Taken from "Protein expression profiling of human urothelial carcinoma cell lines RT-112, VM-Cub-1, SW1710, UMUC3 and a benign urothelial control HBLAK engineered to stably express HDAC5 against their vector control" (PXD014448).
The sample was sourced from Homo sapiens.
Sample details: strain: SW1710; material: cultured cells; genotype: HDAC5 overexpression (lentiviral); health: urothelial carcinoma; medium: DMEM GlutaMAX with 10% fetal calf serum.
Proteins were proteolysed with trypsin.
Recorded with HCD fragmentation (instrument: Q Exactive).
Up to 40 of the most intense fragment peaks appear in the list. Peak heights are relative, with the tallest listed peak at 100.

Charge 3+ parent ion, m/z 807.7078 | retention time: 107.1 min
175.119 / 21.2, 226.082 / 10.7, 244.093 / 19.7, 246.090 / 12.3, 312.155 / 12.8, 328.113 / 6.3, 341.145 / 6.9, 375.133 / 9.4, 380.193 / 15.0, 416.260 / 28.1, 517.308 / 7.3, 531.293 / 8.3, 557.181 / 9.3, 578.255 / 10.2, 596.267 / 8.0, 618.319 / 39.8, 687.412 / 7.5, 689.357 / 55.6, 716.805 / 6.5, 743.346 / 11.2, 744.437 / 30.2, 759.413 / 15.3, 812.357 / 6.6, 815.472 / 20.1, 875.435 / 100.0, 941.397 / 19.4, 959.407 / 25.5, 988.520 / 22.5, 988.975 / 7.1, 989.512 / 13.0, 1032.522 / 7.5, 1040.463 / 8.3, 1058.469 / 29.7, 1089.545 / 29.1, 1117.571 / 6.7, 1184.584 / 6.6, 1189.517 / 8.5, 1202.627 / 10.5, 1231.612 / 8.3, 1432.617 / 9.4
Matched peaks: y(1) at 175.119; y(3) at 416.260; y(4) at 531.293; y(5) at 618.319; y(6) at 689.357; y(7) at 875.435; y(8) at 988.520; y(9) at 1117.571; y(10) at 1231.612; b(3) at 380.193; b(5) at 596.267; b(8) at 959.407; b(9) at 1058.469; b(10) at 1189.517; b(12)^2 at 716.805; b(5)-H2O at 578.255; b(7)-H2O at 812.357; b(8)-H2O at 941.397; b(9)-H2O at 1040.463; internal NE-H2O at 226.082; internal NE at 244.093; internal MN at 246.090; internal MNE at 375.133
Potential peptides:
1) ELHSEFSEVMNEIWASDQIR as its M+1 isotope	0.90
PTMs: none | Formula: C105H158N28O36S | Theoretical neutral mass: 2419.1114 Da | Share of listed intensity explained: 70% | Bonds covered: 13 of 19 | Protein: Trifunctional enzyme subunit alpha, mitochondrial (HADHA, P40939) | Protein positions: 67-86 | Measured neutral mass: 2420.102 Da (M+1 peak) | Order not fixed by the main ion series: E1-H3, S4-E5, F6-E8, Q18-I19